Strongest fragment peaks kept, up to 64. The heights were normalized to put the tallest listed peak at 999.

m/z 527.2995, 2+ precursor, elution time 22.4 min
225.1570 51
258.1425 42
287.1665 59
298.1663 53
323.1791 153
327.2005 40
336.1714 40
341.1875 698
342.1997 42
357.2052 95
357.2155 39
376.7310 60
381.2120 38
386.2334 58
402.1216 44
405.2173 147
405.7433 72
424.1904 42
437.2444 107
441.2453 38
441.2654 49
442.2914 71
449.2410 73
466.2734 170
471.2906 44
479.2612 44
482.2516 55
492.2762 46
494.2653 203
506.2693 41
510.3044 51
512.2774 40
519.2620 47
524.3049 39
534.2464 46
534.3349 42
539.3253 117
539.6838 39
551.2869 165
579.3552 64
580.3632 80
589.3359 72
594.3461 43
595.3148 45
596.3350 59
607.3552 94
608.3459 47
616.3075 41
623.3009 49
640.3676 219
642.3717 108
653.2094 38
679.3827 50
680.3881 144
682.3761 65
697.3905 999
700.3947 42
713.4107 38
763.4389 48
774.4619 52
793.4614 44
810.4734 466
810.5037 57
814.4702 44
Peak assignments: y3 341.1875, y5 539.3253, y6 640.3676, y7 697.3905, y8 810.4734, y8(2+) 405.7433, b4 357.2155, b8 713.4107, y3-H2O 323.1791, y7-H2O 679.3827, y8-NH3 793.4614, b7-H2O 596.3350, internal GTV 258.1425, internal GVLG 327.2005, internal TVVH 437.2444
Potential peptides:
1. SGVLGTVVHGK | 99%
PTMs: none; Precursor error: -12.7 ppm; Matched intensity: 50%; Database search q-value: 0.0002; Measured neutral mass: 1052.584 Da; Specificity: one end was not made by the enzyme; Order not shown by the fragments: S1-V3, H9-K11

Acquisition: Recorded for this sample: organism: Macaca fascicularis; material: sperm. The proteins underwent trypsin digestion. Instrument: timsTOF Pro.